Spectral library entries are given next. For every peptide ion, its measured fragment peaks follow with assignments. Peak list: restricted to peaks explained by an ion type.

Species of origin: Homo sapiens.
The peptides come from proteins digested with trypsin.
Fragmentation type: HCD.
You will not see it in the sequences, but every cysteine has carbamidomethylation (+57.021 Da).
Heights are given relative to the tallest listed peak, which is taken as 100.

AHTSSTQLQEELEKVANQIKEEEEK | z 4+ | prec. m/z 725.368
101.07;15 imm(Q)
102.06;15 imm(E)
110.07;18 imm(H)
129.10;49 y(1)-H2O
130.09;12 y(1)-NH3
147.11;16 y(1)
181.11;18 a(2)
189.09;7 int TS
209.10;100 b(2)
258.11;14 int QE
258.14;12 y(2)-H2O
276.16;21 y(2)
310.15;26 b(3)
658.84;7 y(11)++
663.29;12 y(5)
695.31;16 b(7)-H2O
703.35;15 b(19)+++
713.33;21 b(7)
720.86;66 precursor-H2O++++
721.11;87 precursor-NH3++++
721.36;92 precursor-NH3++++ M+1
722.88;7 y(12)++
723.39;12 y(12)++ M+1
787.40;20 y(13)++
791.38;13 y(6)
798.41;7 a(8)
826.40;13 b(8)
843.94;14 y(14)++
844.44;16 y(14)++ M+1
863.76;15 y(22)+++
897.45;37 y(23)+++
908.46;18 y(15)++
964.48;7 y(16)-NH3++
973.00;28 y(16)++
1028.49;14 y(17)-NH3++
1037.01;20 y(17)++
1093.56;16 y(18)++
ID confidence: probable